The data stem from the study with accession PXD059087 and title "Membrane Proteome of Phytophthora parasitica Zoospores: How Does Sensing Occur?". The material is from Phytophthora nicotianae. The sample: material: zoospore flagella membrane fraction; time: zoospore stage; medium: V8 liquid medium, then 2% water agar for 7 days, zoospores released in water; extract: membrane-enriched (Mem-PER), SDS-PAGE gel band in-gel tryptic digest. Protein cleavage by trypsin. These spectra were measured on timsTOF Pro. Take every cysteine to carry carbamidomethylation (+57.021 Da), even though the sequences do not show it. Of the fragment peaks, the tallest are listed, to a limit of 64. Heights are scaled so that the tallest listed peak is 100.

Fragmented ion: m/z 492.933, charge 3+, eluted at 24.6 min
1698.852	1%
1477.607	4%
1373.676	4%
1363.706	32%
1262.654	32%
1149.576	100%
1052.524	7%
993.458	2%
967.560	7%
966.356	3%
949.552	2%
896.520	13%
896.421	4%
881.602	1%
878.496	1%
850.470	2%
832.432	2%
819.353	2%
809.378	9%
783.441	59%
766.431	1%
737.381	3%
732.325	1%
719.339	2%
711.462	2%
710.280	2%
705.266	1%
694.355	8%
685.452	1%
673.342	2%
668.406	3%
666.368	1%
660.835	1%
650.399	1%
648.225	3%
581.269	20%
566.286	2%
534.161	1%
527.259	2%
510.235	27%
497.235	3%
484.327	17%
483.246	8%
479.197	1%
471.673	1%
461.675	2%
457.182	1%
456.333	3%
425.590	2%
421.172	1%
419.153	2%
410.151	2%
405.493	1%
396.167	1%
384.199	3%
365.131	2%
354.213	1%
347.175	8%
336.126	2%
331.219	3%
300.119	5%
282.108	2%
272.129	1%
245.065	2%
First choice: RLTIPSDLAYGDR (confidence 0.99)
Backbone bonds with an ion: 7 of 12 | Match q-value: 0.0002 | Precursor neutral mass: 1475.777 Da | Order not shown by the fragments: L2-I4, Y10-R13
Assignments:
ion	m/z
b7	783.441
y4	510.235
y5	581.269
b4	484.327
b8	896.520
y7	809.378
y6	694.355
b9	967.560
internal PSD	300.119
y8	896.421
b6	668.406
y9(2+)	497.235
a4	456.333
internal PSD-H2O	282.108
b9-H2O	949.552
y9	993.458
y12(2+)	660.835
b8-H2O	878.496
b3-NH3	354.213
b6-H2O	650.399